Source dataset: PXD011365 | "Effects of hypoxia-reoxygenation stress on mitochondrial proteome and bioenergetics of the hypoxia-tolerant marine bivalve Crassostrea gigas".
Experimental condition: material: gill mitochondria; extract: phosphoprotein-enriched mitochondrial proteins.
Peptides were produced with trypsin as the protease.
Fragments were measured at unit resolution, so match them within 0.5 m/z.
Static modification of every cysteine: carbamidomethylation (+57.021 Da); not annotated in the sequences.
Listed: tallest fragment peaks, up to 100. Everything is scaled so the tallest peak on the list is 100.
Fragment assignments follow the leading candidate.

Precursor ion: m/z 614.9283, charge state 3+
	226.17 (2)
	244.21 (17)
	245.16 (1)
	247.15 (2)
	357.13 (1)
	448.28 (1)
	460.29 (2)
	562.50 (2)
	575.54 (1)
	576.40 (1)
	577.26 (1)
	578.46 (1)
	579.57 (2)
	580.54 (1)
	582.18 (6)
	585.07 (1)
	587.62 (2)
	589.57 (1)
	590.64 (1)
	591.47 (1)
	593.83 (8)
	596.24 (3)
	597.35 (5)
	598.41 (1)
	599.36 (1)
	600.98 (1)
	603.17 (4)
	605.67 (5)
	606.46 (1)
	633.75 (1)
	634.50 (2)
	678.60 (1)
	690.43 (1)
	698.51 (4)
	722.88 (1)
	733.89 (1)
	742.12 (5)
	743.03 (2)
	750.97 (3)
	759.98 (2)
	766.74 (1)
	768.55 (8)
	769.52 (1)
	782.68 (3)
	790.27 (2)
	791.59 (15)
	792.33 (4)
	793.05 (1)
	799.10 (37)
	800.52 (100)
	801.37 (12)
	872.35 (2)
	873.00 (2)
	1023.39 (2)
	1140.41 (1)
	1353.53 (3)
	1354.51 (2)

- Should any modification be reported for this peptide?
  Yes, it bears oxidation on M2 and oxidation on M8.

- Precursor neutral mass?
  Mass (neutral) 1841.763 Da, computed as (m/z − 1.00728) × 3.

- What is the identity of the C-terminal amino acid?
  Lysine, symbol K.

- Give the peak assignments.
  244.21	y2 +PK
605.67	y10++
698.51	y12++ +EG
742.12	y13++ +S
799.10	y14++ +N
872.35	y15++ +M(+15.99)
582.18	y15+++
800.52	b14++
226.17	y2-H2O
596.24	y10-H2O++
791.59	b14-H2O++

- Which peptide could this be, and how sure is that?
  VM(+15.99)NSEGEM(+15.99)TEKSEDPK
Est. probability: 0.99

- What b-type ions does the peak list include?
  b14.

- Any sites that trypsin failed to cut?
  Yes, 1: after K11.